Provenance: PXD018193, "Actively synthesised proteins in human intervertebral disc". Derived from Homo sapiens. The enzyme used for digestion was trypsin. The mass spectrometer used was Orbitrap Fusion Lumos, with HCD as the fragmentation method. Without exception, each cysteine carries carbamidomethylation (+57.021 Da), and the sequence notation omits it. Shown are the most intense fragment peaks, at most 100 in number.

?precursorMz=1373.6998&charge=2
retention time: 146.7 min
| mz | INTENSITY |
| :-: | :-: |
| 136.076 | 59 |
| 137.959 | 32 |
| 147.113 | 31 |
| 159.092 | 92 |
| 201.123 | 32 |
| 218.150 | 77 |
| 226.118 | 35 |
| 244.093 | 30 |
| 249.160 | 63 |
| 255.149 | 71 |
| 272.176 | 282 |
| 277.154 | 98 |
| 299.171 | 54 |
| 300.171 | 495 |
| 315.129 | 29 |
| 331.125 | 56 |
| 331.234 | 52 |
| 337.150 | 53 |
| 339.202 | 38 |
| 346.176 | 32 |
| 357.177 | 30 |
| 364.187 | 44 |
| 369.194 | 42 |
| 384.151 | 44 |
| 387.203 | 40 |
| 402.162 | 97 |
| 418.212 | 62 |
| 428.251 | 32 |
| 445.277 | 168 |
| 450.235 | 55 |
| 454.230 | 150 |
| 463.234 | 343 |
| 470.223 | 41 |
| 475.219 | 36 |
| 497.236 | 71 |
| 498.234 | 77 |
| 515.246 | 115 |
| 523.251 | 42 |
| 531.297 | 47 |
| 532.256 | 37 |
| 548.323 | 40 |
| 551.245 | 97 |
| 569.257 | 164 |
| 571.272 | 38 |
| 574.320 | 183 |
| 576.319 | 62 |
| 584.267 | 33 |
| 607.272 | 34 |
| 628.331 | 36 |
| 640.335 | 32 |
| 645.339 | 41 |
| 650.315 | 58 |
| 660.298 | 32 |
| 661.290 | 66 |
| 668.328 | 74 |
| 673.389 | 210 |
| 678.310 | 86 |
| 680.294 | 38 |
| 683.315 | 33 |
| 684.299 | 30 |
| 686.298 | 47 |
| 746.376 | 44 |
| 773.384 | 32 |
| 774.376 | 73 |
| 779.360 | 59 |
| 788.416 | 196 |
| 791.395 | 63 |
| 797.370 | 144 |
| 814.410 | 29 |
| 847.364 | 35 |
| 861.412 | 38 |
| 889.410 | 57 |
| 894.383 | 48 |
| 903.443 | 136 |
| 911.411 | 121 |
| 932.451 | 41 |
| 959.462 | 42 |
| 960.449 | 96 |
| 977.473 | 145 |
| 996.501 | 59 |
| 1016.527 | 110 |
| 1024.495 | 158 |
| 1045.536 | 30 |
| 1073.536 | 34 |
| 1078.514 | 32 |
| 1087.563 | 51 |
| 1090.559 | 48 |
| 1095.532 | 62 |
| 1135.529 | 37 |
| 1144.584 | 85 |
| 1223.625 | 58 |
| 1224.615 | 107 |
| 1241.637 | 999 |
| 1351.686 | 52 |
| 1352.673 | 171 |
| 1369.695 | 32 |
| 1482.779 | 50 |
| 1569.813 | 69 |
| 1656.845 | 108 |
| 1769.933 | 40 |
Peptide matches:
#1 WLYLSENALSSLQPGALDDVENLAK 99%
Modified residues: none | Elemental formula: C123H192N30O41 | Error: -0.4 ppm | Backbone bonds with an ion: 20 of 24 | Residues whose order the peaks leave open: W1-L2, S5-A8
Annotation:
immonium Y 136.076
y1 147.113
immonium W 159.092
y2-NH3 201.123
y2 218.150
internal QP 226.118
internal EN 244.093
internal LY-CO 249.160
a2 272.176
internal LY 277.154
internal NAL 299.171
b2 300.171
internal ENA 315.129
internal SEN 331.125
y3 331.234
internal LQP 339.202
internal YLS-H2O 346.176
internal ENL 357.177
internal YLS 364.187
internal SENA 402.162
y4-NH3 428.251
y4 445.277
internal PGALD 454.230
b3 463.234
a4 548.323
internal PGALDD 569.257
y5 574.320
b4 576.319
b5-H2O 645.339
y6 673.389
b6-H2O 774.376
y7 788.416
b7-NH3 889.410
y8 903.443
b8-H2O 959.462
b8-NH3 960.449
b8 977.473
y9 1016.527
b9-NH3 1073.536
y10 1087.563
b9 1090.559
y11 1144.584
y12-H2O 1223.625
y12-NH3 1224.615
y12 1241.637
y13-H2O 1351.686
y13-NH3 1352.673
y13 1369.695
y14 1482.779
y15 1569.813
y16 1656.845
y17 1769.933